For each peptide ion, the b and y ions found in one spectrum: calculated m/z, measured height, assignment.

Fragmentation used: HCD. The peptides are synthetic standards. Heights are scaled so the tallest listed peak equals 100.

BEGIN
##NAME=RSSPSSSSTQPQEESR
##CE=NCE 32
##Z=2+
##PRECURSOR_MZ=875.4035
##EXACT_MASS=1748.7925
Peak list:
(175.119,29) = y1+
(244.140,10) = b2+
(262.151,100) = y2+
(331.172,17) = b3+
(391.194,31) = y3+
(515.257,7) = b5+
(520.236,7) = y4+
(689.321,8) = b7+
(710.321,14) = y13++
(744.832,6) = b14++
(745.348,40) = y6+
(776.353,8) = b8+
(873.406,13) = y7+
(877.401,20) = b9+
(974.454,9) = y8+
(1005.460,96) = b10+
(1061.486,8) = y9+
(1148.518,7) = y10+
(1230.571,13) = b12+
(1322.582,7) = y12+
(1359.614,38) = b13+
(1419.635,25) = y13+
(1488.656,71) = b14+
(1506.667,16) = y14+
(1575.688,21) = b15+
(1593.699,30) = y15+
END

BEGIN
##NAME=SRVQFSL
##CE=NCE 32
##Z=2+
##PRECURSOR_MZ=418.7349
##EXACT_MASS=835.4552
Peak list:
(132.102,100) = y1+
(219.134,61) = y2+
(236.137,4) = b4++
(353.188,54) = b6++
(471.267,22) = b4+
(618.336,39) = b5+
(705.368,40) = b6+
END

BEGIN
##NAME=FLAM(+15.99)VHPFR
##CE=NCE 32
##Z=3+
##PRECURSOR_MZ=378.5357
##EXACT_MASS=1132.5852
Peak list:
(175.119,20) = y1+
(210.124,2) = y3++
(261.160,3) = b2+
(278.653,24) = y4++
(322.187,6) = y2+
(328.187,6) = y5++
(401.705,9) = y6++
(419.240,100) = y3+
(437.224,15) = y7++
(493.766,2) = y8++
(556.299,44) = y4+
(655.367,30) = y5+
(802.403,2) = y6+
(873.440,1) = y7+
END

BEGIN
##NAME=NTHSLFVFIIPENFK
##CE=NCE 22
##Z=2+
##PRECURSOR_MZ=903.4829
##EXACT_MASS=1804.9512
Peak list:
(147.113,4) = y1+
(294.181,3) = y2+
(353.157,12) = b3+
(408.224,3) = y3+
(440.189,14) = b4+
(553.273,21) = b5+
(634.320,100) = y5+
(700.341,26) = b6+
(747.404,34) = y6+
(795.938,70) = y13++
(799.410,38) = b7+
(830.430,3) = b14++
(846.461,5) = y14++
(860.488,19) = y7+
(946.478,23) = b8+
(1007.556,40) = y8+
(1059.562,37) = b9+
(1106.625,32) = y9+
(1172.646,61) = b10+
(1253.693,36) = y10+
(1366.777,15) = y11+
(1453.809,22) = y12+
END

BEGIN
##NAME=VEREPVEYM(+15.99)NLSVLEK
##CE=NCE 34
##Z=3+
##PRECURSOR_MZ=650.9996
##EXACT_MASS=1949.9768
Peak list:
(147.113,22) = y1+
(229.118,7) = b2+
(257.635,5) = b4++
(276.155,23) = y2+
(306.161,23) = b5++
(355.695,6) = b6++
(385.219,12) = b3+
(389.239,34) = y3+
(420.217,9) = b7++
(475.255,3) = y8++
(488.308,15) = y4+
(501.748,6) = b8++
(514.262,33) = b4+
(556.786,3) = y9++
(575.340,54) = y5+
(611.315,30) = b5+
(632.287,1) = b10++
(688.424,21) = y6+
(688.829,3) = b11++
(710.383,44) = b6+
(732.345,1) = b12++
(802.467,42) = y7+
(839.426,100) = b7+
(861.940,2) = y14++
(949.502,13) = y8+
(1002.489,24) = b8+
(1112.566,5) = y9+
(1149.525,4) = b9+
(1241.608,2) = y10+
(1263.567,3) = b10+
END

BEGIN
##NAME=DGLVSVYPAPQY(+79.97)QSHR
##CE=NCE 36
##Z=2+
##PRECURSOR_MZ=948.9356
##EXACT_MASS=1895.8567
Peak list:
(173.056,1) = b2+
(175.119,15) = y1+
(286.140,41) = b3+
(312.178,2) = y2+
(385.208,8) = b4+
(399.210,5) = y3+
(472.240,7) = b5+
(527.268,2) = y4+
(533.727,3) = y8++
(582.253,8) = y9++
(663.785,2) = y10++
(770.298,6) = y5+
(995.409,43) = y7+
(1066.447,18) = y8+
(1163.499,100) = y9+
(1326.563,25) = y10+
(1425.631,5) = y11+
(1512.663,8) = y12+
END